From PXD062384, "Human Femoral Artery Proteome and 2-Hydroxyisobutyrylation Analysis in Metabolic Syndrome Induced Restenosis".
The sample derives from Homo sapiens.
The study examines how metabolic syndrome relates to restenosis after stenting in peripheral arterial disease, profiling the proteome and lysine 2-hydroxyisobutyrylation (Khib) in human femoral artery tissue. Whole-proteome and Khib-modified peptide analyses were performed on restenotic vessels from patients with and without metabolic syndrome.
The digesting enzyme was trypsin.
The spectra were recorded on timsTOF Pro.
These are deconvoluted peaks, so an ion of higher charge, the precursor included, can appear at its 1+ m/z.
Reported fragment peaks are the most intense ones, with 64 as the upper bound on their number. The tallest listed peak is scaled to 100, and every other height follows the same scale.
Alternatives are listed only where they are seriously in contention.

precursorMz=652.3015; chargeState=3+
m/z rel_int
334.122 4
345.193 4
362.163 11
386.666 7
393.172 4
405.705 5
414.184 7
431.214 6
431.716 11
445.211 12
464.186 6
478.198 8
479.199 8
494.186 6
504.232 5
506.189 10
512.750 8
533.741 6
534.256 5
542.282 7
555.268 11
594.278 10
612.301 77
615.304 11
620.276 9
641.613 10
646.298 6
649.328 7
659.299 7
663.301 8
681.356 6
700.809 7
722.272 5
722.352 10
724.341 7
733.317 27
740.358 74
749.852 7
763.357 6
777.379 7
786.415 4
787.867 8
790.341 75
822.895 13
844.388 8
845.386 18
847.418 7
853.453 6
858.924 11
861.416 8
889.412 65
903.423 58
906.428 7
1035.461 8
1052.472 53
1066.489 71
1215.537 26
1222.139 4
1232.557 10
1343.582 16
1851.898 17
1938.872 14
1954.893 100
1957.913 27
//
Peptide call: CHAGHLNGVYYQGGTYSK (0.99)
PTMs: none
Formula: C86H123N25O26S
Precursor error: +1.8 ppm
Share of listed intensity explained: 72%
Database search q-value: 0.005
Protein: Fibrinogen gamma chain (FGG, P02679)
Location: 365-382
Observed mass: 1953.883 Da
Interpreted peaks:
| m/z | ion |
|---|---|
| 362.163 | y7-NH3++ |
| 386.666 | b8-H2O++ |
| 445.211 | b9++ |
| 478.198 | a5+ |
| 506.189 | b5+ |
| 533.741 | y9++ |
| 555.268 | y5+ |
| 594.278 | y6-H2O+ |
| 612.301 | y6+ |
| 646.298 | precursor-H2O+++ |
| 663.301 | b12-H2O++ |
| 700.809 | b13++ |
| 722.352 | y7-H2O+ |
| 733.317 | b7+ |
| 740.358 | y7+ |
| 790.341 | b8+ |
| 861.416 | a9+ |
| 889.412 | b9+ |
| 903.423 | y8+ |
| 1035.461 | b10-NH3+ |
| 1052.472 | b10+ |
| 1066.489 | y9+ |
| 1215.537 | b11+ |
| 1343.582 | b12+ |
| 1851.898 | y17+ |
| 1954.893 | precursor+ |